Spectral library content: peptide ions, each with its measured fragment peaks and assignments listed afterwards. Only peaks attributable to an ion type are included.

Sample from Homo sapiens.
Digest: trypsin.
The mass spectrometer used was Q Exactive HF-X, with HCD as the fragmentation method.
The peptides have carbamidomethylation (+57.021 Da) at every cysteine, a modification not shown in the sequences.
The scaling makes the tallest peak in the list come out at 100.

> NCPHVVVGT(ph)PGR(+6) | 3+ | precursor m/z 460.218
207.125 <10> int. PH-CO
209.629 <8> y4-H3PO4^2+
235.119 <63> int. PH
237.135 <12> int. HV
238.139 <29> y5-H3PO4^2+
275.082 <15> b2
335.214 <100> y3
418.251 <22> y4-H3PO4
433.255 <8> int. PHVV
455.273 <14> y9-H3PO4^2+
475.272 <73> y5-H3PO4
503.799 <11> y10-H3PO4^2+
509.193 <21> b4
573.246 <15> y5
574.341 <42> y6-H3PO4
591.238 <8> b5-NH3
608.261 <12> b5
673.409 <39> y7-H3PO4
707.334 <8> b6
771.379 <14> y7
772.483 <34> y8-H3PO4
870.451 <13> y8
Certainty: confident

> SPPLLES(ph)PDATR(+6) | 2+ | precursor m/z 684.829
211.145 <10> int. PL
264.136 <8> b3-H2O
282.145 <19> b3
282.186 <6> y2
308.197 <4> int. PPL
353.224 <20> y3
367.234 <5> a4
377.217 <4> b4-H2O
395.230 <12> b4
480.317 <3> a5
508.309 <11> b5
543.799 <8> y10-H3PO4^2+
565.305 <36> y5
592.326 <17> y11-H3PO4^2+
592.784 <19> y10^2+
619.344 <3> b6-H2O
634.325 <10> y6-H3PO4
641.314 <29> y11^2+
732.303 <6> y6
763.368 <32> y7-H3PO4
843.334 <6> y7-H2O
876.453 <27> y8-H3PO4
974.427 <11> y8
989.535 <15> y9-H3PO4
1086.590 <100> y10-H3PO4
1166.549 <3> y10-H2O
1184.563 <34> y10
Certainty: confident